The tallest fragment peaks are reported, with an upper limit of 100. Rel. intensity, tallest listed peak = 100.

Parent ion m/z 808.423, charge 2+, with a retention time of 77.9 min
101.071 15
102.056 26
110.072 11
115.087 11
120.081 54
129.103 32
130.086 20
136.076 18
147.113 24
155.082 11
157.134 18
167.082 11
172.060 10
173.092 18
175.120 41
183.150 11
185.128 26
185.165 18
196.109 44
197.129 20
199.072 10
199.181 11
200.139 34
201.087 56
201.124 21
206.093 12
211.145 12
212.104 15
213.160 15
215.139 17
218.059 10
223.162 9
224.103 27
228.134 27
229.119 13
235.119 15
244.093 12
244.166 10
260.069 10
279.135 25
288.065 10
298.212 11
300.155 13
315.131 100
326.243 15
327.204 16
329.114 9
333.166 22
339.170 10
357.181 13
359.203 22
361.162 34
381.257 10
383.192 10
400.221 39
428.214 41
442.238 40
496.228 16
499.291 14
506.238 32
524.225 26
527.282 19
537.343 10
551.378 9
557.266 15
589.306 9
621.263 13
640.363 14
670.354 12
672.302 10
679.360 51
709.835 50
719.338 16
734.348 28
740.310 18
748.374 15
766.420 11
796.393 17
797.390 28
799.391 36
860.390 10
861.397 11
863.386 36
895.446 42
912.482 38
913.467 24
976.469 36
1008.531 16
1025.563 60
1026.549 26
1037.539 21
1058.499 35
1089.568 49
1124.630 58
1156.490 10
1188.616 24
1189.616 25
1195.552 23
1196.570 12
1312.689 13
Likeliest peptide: AENIVLLELDM[+15.9949]PSR - 99%
Elemental formula: C69H118N18O24S; Calculated mass: 1614.8287 Da; Explained intensity: 40%; Bond coverage: 11 of 13; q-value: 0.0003; Neutral mass: 1614.831 Da
Annotated peaks:
- y1+, 175.120
- y3+, 359.203
- y4+, 506.238
- y5+, 621.263
- y6+, 734.348
- y7+, 863.386
- y8+, 976.469
- y9+, 1089.568
- y10+, 1188.616
- b2+, 201.087
- b3+, 315.131
- b4+, 428.214
- b5+, 527.282
- b6+, 640.363
- y4-CH4SO+, 442.238
- y5-CH4SO+, 557.266
- y6-CH4SO+, 670.354
- y7-CH4SO+, 799.391
- y8-CH4SO+, 912.482
- y9-CH4SO+, 1025.563
- y10-CH4SO+, 1124.630
- a2+, 173.092
- a4+, 400.221
- internal-IVL, 326.243
- internal-NIV, 327.204
- immonium E, 102.056
- y10+ isotope, 1189.616

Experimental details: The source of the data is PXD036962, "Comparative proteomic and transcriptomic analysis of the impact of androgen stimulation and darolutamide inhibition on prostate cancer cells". Taxon: Homo sapiens. Proteins were subjected to digestion with trypsin. The instrument was Q Exactive Plus, and the fragmentation method was HCD.